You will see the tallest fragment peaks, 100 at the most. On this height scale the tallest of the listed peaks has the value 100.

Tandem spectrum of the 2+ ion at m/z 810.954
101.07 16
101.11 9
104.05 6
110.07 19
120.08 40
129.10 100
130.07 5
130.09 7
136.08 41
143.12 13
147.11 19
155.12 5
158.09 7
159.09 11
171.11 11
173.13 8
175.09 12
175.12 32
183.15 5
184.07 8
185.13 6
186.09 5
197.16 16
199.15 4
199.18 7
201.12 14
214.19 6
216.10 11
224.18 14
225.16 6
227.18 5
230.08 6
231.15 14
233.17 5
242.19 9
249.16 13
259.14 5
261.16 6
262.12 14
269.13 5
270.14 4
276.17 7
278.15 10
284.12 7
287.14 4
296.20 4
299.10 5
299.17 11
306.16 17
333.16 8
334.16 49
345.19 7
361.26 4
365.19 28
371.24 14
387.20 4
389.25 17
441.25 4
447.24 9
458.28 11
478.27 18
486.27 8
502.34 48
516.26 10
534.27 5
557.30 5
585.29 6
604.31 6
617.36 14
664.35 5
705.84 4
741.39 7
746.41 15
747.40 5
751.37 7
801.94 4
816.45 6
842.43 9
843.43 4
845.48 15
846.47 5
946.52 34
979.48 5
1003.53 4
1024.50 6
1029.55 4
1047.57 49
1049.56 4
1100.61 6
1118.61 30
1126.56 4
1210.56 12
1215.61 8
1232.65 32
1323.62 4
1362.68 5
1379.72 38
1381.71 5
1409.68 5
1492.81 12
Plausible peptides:
  KLFNATTVEDLITR | firm
Monoisotopic mass: 1619.8883 Da; Intensity explained: 45%; Bond coverage: 13 of 13; Organism: Neurospora crassa; Termini: one end was not made by the enzyme
Identified fragments:
a1	101.11
Imm-F	120.08
y1-NH3	158.09
int TV-CO	173.13
y1	175.12
int NA	186.09
int LI-CO	199.18
int TV	201.12
a2	214.19
b2-H2O	224.18
b2-NH3	225.16
int LI	227.18
int LF-CO	233.17
b2	242.19
y2-NH3	259.14
int LF	261.16
int FN	262.12
int NAT-H2O	269.13
y2	276.17
int NAT	287.14
int FNA	333.16
a3	361.26
b3-H2O	371.24
b3	389.25
b4-NH3	486.27
y4	502.34
b5-NH3	557.30
y5	617.36
y6	746.41
y7	845.48
y8	946.52
y9	1047.57
y10-H2O	1100.61
y10	1118.61
b11	1232.65
y12	1379.72
y13	1492.81

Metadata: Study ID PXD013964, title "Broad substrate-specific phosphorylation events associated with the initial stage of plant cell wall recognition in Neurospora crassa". Species sampled: Neurospora crassa. Recorded for this sample: strain: FGSC 2489; genotype: wild type; medium: Vogel's salts, pre-grown on 2% sucrose; treatment: cellobiose; dose: 0.5%; time: 2 minute. The digestion used trypsin. Instrument used: Q Exactive.